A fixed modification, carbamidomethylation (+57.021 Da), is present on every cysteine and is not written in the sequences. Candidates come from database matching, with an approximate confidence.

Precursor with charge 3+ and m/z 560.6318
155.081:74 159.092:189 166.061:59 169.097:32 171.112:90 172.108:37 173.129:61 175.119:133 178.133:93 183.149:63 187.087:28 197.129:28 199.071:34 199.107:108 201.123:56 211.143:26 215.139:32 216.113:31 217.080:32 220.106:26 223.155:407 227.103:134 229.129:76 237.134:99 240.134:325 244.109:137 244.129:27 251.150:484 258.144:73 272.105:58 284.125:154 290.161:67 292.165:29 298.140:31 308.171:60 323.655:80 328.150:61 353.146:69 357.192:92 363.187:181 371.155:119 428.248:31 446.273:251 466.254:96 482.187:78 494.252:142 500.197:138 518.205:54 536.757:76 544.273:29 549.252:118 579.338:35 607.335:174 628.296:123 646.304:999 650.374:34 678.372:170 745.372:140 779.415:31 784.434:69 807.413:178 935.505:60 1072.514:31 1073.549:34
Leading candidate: HLGWLAEKVPGESEK
P(correct): 99%
Formula: C76H118N20O23 | Precursor mass error: +3.4 ppm | Intensity explained: 68% | Backbone bonds with an ion: 10 of 14 | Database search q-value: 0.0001 | Protein match: Beta-1-syntrophin (Sntb1, Q99L88) | Location: 324-338 | Organism: Mus musculus
Fragment ions: 155.081: int(PG), 159.092: imm(W), 171.112: int(LG), 197.129: int(VP), 199.071: int(ES-H2O), 216.113: int(GW-CO), 217.080: int(ES), 223.155: a(2), 244.109: int(GW), 251.150: b(2), 258.144: y(2)-H2O, 284.125: int(PGE), 290.161: b(3)-H2O, 308.171: b(3), 323.655: y(6)++, 357.192: int(LGW), 363.187: y(3), 371.155: int(PGES), 428.248: int(AEKV), 466.254: a(4), 494.252: b(4), 500.197: int(PGESE), 549.252: y(5), 579.338: a(5), 607.335: b(5), 628.296: y(6)-H2O, 646.304: y(6), 650.374: a(6), 678.372: b(6), 745.372: y(7), 779.415: a(7), 807.413: b(7), 935.505: b(8), 1073.549: y(10)

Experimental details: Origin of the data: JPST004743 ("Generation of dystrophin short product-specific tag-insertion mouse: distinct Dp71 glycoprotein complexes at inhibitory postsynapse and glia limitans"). Species: Mus musculus. Anti-HA immunoprecipitation of Dp71 complexes from adult mouse brain tissue; LC-MS/MS on a Q Exactive. Cleaved with trypsin. Mass spectrometer Q Exactive, fragmentation HCD.